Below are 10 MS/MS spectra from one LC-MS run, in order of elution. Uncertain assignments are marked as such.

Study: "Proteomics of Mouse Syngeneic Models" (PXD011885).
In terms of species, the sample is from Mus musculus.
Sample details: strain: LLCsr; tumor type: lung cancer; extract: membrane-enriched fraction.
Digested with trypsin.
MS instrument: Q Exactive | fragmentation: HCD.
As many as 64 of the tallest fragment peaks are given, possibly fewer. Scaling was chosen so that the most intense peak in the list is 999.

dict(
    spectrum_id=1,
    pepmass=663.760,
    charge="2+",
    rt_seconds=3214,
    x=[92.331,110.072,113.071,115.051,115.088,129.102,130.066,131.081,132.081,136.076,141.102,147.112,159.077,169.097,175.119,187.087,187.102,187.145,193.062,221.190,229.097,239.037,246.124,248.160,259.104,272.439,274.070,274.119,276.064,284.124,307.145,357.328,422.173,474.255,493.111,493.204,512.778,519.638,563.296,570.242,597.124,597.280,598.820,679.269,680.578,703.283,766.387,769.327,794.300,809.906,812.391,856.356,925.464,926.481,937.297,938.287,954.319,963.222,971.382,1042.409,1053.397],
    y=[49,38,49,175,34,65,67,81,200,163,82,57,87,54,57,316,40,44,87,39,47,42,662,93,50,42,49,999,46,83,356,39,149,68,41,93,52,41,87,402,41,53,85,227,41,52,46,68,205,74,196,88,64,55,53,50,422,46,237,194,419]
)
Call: SWVC[Carbamidomethyl]DGEADC[Carbamidomethyl]K
Posterior probability: 0.99
Modifications: carbamidomethylation on C4 and carbamidomethylation on C10 | Explained intensity: 47%
Marked peaks: y1 +K at 147.112; y2 +C[Carbamidomethyl] at 307.145; y3 +D at 422.173; y4 +A at 493.204; y6 +GE at 679.269; y7 +D at 794.300; y8 +C[Carbamidomethyl] at 954.319; y9 +V at 1053.397; b2 +SW at 274.119; y1-H2O at 129.102; y8-NH3 at 937.297; a2 at 246.124; int C[Carbamidomethyl]D at 276.064

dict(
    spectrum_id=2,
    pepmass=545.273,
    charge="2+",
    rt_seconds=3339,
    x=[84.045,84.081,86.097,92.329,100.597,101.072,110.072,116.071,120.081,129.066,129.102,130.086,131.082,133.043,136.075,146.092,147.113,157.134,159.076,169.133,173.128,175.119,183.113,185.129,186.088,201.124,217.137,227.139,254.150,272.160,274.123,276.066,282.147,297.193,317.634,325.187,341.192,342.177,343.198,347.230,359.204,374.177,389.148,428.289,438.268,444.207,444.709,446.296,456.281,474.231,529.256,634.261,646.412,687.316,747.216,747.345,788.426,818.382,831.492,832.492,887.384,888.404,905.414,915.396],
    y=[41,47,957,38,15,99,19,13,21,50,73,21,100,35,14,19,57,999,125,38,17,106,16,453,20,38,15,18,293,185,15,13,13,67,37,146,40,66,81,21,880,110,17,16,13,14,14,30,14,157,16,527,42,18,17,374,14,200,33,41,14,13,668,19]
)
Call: ALSALC[Carbamidomethyl]DPSR
Posterior probability: 0.99
Modifications: carbamidomethylation on C6 | Explained intensity: 87%
Marked peaks: y1 +R at 175.119; y3 +PS at 359.204; y4 +D at 474.231; y5 +C[Carbamidomethyl] at 634.261; y5++ at 317.634; y6 +L at 747.345; y6++ at 374.177; y7 +A at 818.382; y8 +S at 905.414; b2 +AL at 185.129; b3 +S at 272.160; b4 +A at 343.198; b5 +L at 456.281; y3-H2O at 341.192; y3-NH3 at 342.177; y8-H2O++ at 444.207; b3-H2O at 254.150; b4-H2O at 325.187; b5-H2O at 438.268; a2 at 157.134; a5 at 428.289; int SA-CO at 131.082; int SA at 159.076; int LS-CO at 173.128; int LS-H2O at 183.113; int LS at 201.124; int LC[Carbamidomethyl] at 274.123; int C[Carbamidomethyl]D at 276.066; int LC[Carbamidomethyl]D at 389.148; immonium L/I at 86.097; immonium C(cam) at 133.043; y8-H2O++ isotope at 444.709

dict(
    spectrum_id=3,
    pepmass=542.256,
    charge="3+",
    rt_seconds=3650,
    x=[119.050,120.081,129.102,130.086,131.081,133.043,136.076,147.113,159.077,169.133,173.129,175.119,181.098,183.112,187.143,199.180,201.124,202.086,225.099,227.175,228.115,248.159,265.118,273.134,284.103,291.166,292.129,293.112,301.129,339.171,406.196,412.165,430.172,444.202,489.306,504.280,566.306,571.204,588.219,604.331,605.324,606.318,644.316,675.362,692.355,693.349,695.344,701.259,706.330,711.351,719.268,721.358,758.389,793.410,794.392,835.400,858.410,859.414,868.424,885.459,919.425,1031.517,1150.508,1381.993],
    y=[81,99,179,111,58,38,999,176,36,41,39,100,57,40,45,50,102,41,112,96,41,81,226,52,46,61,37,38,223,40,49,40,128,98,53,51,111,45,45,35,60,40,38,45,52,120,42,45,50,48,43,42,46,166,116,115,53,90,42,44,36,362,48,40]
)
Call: QSENEMLTSTVNGSK
Posterior probability: 0.90
Modifications: none | Explained intensity: 18%
Marked peaks: y1 +K at 147.113; y3 +GS at 291.166; y5 +VN at 504.280; y6 +T at 605.324; y7 +S at 692.355; y8 +T at 793.410; b5 at 588.219; b6 +M at 719.268; y1-H2O at 129.102; y1-NH3 at 130.086; b5-NH3 at 571.204; b6-H2O at 701.259

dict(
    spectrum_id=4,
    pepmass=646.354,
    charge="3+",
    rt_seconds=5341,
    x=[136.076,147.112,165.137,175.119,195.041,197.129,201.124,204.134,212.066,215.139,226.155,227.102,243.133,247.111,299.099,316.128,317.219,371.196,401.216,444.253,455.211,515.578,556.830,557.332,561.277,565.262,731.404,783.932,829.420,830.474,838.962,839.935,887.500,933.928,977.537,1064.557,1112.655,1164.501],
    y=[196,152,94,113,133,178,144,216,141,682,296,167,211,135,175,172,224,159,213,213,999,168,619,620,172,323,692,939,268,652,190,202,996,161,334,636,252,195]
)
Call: LEQPELDPKPC[Carbamidomethyl]LTVLGK
Posterior probability: 0.90
Modifications: carbamidomethylation on C11 | Explained intensity: 52%
Marked peaks: y1 +K at 147.112; y2 +G at 204.134; y3 +L at 317.219; y8 at 887.500; y8++ at 444.253; y10 +PK at 1112.655; y10++ at 556.830; y14++ at 783.932; b2 +LE at 243.133; b3 +Q at 371.196; y15-H2O++ at 838.962; a2 at 215.139; int PELD at 455.211; y10++ isotope at 557.332

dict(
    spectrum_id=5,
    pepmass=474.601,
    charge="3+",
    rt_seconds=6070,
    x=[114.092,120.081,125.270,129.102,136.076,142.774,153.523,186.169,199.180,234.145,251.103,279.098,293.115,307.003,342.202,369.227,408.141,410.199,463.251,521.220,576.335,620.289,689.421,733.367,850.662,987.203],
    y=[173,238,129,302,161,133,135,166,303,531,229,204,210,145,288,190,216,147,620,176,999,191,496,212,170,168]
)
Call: ILDYEVILTQSK
Posterior probability: 0.90
Modifications: none | Explained intensity: 68%
Marked peaks: y2 +SK at 234.145; y4 +TQ at 463.251; y5 +L at 576.335; y6 +I at 689.421; b3 +ILD at 342.202; y1-H2O at 129.102; a2 at 199.180; int DY-CO at 251.103; int DY at 279.098; int YE at 293.115; int DYE at 408.141; int LDYE at 521.220; immonium Y at 136.076

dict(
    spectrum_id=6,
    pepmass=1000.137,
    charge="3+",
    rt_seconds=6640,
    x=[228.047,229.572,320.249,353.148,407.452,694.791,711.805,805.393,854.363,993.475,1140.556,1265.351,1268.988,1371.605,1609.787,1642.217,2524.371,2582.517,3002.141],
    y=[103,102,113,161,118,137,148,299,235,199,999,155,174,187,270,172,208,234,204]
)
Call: GDVVHC[Carbamidomethyl]WYTGTLPDGTVFDTNIQTSSK
Posterior probability: 0.60
Marked peaks: y9 at 993.475; y10 +F at 1140.556; y15 at 1609.787; y15++ at 805.393; b7 at 854.363; b12-H2O at 1371.605

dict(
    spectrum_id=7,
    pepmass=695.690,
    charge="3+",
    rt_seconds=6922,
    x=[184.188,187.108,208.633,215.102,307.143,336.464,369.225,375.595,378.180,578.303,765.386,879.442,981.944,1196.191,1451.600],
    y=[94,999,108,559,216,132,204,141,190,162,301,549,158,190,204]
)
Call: DVLDLGC[Carbamidomethyl]NVGHLTLSIAC[Carbamidomethyl]K
Posterior probability: 0.90
Modifications: carbamidomethylation on C7 and carbamidomethylation on C18 | Explained intensity: 71%
Marked peaks: y2 +C[Carbamidomethyl]K at 307.143; y3 +A at 378.180; y5 +SI at 578.303; y14++ at 765.386; y16++ +DL at 879.442; b2 +DV at 215.102; a2 at 187.108

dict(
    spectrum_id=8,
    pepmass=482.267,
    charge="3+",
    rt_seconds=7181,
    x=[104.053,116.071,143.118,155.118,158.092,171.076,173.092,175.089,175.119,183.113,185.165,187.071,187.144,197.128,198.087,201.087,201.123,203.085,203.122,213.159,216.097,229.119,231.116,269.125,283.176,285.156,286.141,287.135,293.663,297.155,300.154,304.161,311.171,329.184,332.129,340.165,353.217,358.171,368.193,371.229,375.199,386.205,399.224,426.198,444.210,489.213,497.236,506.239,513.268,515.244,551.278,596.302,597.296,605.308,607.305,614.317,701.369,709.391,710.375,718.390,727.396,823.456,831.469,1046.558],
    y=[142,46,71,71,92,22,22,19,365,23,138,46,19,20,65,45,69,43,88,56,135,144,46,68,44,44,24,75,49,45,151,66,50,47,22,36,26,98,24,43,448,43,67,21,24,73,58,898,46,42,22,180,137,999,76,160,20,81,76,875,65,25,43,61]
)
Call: LDAVNTLLVMAER
Posterior probability: 0.99
Modifications: none | Explained intensity: 89%
Marked peaks: y1 +R at 175.119; y2 +E at 304.161; y3 +A at 375.199; y4 +M at 506.239; y5 +V at 605.308; y6 +L at 718.390; y7 +L at 831.469; y9 +NT at 1046.558; b2 +LD at 229.119; b3 +A at 300.154; b4 +V at 399.224; b5 +N at 513.268; b6 +T at 614.317; b7 +L at 727.396; y1-NH3 at 158.092; y2-NH3 at 287.135; y3-NH3 at 358.171; y4-NH3 at 489.213; y6-NH3 at 701.369; b6-H2O at 596.302; b6-NH3 at 597.296; b7-H2O at 709.391; b7-NH3 at 710.375; b8-NH3 at 823.456; a2 at 201.123; a4 at 371.229; int AE-CO at 173.092; int MA-CO at 175.089; int LV-CO at 185.165; int DA at 187.071; int NT-H2O at 198.087; int AE at 201.087; int MA at 203.085; int VM-CO at 203.122; int LV at 213.159; int NT at 216.097; int VM at 231.116; int AVN at 285.156; int DAV at 286.141; int NTL-H2O at 311.171; int NTL at 329.184; int MAE at 332.129; int AVNT at 386.205; immonium M at 104.053

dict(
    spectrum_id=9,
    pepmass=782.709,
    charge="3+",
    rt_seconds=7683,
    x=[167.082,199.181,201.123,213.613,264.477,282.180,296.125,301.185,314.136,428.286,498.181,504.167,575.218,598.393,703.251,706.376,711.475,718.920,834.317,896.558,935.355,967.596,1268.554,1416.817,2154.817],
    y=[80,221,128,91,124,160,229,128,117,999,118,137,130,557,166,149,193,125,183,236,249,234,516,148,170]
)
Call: QDMEQAMTPSEMANALGLPALK
Posterior probability: 0.90
Modifications: none | Explained intensity: 62%
Marked peaks: y4 at 428.286; y6 +GL at 598.393; y7 +L at 711.475; y9 +NA at 896.558; y10 +A at 967.596; y14++ at 706.376; b4 at 504.167; b7 +QAM at 834.317; b8 +T at 935.355; int LPA at 282.180; int PSE-H2O at 296.125; int PSE at 314.136

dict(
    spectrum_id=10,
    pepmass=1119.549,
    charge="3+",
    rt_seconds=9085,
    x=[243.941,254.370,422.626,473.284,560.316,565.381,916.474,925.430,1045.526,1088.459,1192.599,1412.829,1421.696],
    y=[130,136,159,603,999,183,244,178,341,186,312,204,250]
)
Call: LESTENTLQEATSSISLMTQFEQEVSGLQR
Posterior probability: 0.60
Marked peaks: y4 at 473.284; y5 +S at 560.316; y8 +QEV at 916.474; y9 +E at 1045.526; y10 +F at 1192.599; y12 +TQ at 1421.696